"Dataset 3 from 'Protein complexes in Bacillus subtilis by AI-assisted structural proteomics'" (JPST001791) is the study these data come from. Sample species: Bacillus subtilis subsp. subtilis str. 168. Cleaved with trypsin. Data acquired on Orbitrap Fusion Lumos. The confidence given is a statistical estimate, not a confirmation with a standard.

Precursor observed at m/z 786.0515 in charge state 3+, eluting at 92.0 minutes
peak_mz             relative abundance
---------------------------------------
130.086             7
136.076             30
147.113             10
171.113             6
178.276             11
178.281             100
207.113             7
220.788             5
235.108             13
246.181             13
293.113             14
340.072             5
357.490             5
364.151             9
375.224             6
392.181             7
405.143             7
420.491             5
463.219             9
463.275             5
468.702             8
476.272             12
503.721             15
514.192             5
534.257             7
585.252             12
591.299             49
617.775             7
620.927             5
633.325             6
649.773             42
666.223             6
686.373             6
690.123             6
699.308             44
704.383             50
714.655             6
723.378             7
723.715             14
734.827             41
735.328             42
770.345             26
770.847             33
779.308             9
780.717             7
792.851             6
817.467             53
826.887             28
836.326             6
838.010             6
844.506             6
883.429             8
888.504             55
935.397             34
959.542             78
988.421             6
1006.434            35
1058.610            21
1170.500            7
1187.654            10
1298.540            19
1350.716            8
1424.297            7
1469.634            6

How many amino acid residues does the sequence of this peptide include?
Number of residues: 22.

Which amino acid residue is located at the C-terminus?
K, lysine.

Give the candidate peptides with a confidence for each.
1. ADAM(ox)NM(ox)LGVAYEVAAILDTEVK, 0.99

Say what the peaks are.
130.086 [y1-NH3], 136.076 [Y immonium], 147.113 [y1], 171.113 [int(LG)], 207.113 [int(AY-CO)], 235.108 [int(AY)], 246.181 [y2], 293.113 [int(YE)], 364.151 [int(AYE)], 375.224 [y3], 392.181 [int(YEV)], 405.143 [b4], 463.219 [int(VAYE)], 476.272 [y4], 591.299 [y5], 666.223 [b6], 686.373 [y6-H2O], 704.383 [y6], 779.308 [b7], 817.467 [y7], 836.326 [b8], 888.504 [y8], 935.397 [b9], 959.542 [y9], 988.421 [b10-H2O], 1006.434 [b10], 1058.610 [y10], 1187.654 [y11], 1298.540 [b12], 1350.716 [y12]

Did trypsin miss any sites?
No missed cleavages.

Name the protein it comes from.
Phenylalanine--tRNA ligase beta subunit (pheT, P17922), residues 174 to 195.

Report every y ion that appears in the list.
y1, y2, y3, y4, y5, y6, y7, y8, y9, y10, y11 and y12.

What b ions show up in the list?
b4, b6, b7, b8, b9, b10 and b12.